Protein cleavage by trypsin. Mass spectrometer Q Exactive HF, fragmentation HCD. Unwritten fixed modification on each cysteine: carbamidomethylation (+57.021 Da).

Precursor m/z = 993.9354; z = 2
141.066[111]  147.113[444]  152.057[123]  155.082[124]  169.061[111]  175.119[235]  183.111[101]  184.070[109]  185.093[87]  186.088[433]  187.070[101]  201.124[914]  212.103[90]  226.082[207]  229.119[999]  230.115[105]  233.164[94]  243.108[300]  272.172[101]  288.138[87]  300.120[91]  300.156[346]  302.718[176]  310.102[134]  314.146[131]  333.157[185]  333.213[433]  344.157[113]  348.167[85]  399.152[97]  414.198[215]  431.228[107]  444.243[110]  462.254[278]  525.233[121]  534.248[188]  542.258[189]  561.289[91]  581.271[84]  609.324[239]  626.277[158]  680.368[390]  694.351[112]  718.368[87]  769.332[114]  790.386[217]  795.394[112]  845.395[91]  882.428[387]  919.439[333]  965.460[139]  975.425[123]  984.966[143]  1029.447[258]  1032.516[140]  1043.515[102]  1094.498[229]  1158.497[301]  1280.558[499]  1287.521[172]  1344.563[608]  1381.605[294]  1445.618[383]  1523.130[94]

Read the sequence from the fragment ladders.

Precursor m/z 993.9354, charge 2+, neutral mass 1985.856 Da.

y series, C-terminal residue first, counted from water plus a proton (19.018):
y1 147.113: +128.095 = K
y3 333.213: +186.100 = a gap (could be S + V, in either order)
y4 462.254: +129.041 = E
y5 609.324: +147.070 = F
y6 680.368: +71.044 = A
y7 795.394: +115.026 = D
y8 882.428: +87.034 = S
y9 1029.447: +147.019 = M(+15.99)
y10 1158.497: +129.050 = E
y? 1344.563: +186.066 = a gap (could be W, or A + D, or E + G, in either order)
y? 1445.618: +101.055 = T
Last y ion to whole peptide (MH+): 541.25 = an unresolved gap

For the b series, read from the N-terminus and start from a proton (1.007):
b2 229.119: +228.112 = a gap (could be D + L/I, or E + V, or M + P, in either order)
b3 300.156: +71.037 = A
b4 414.198: +114.042 = N
b5 542.258: +128.060 = Q

What the steps support is {228.112}ANQT{186.066}EM[Oxidation]SDAFE{186.100}K; they leave the rest open.

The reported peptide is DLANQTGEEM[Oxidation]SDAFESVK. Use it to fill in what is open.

228.112 Da is DL, whose residues add up to 228.111.
186.066 Da is GE, whose residues add up to 186.064.
186.100 Da is SV, whose residues add up to 186.100.
Peptide mass: 1985.852 Da (calculated).

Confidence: secure
Marked peaks: 229.12 (b2); 201.12 (a2); 1344.56 (y12); 1280.56 (y12-CH4SO); 147.11 (y1); 333.21 (y3); 186.09 (int. AN); 680.37 (y6); 882.43 (y8); 1445.62 (y13); 300.16 (b3); 1158.50 (y10); 243.11 (int. NQ); 1381.61 (y13-CH4SO); 462.25 (y4); 1029.45 (y9); 609.32 (y5); 1094.50 (y10-CH4SO); 414.20 (b4); 542.26 (b5); 626.28 (b6-NH3); 965.46 (y9-CH4SO); 314.15 (int. ANQ); 525.23 (b5-NH3); 344.16 (int. NQT); 795.39 (y7); 169.06 (int. GE-H2O); 444.24 (y4-H2O); 230.12 (int. QT); 187.07 (int. GE); 212.10 (int. QT-H2O)